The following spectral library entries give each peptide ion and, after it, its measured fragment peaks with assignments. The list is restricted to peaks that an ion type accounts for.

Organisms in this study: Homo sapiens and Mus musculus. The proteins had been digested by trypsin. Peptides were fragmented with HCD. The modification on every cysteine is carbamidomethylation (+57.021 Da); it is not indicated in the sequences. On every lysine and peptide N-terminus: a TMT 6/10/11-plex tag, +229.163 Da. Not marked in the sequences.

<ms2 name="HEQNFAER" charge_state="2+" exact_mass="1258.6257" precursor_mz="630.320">
<productMz>110.071 175.118 230.169 339.235 367.227 369.688 443.225 496.268 738.376 764.369 885.447 893.405</productMz>
<RelativeIntensity>12 35 100 10 14 18 8 11 9 10 8 9</RelativeIntensity>
<assignment>"immonium H" "y1" "cleaved tag" "a1" "b1" "b4++" "b5++" "b2" "b4" "y6" "b5" "y7"</assignment>
</ms2>
Estimated confidence: 0.98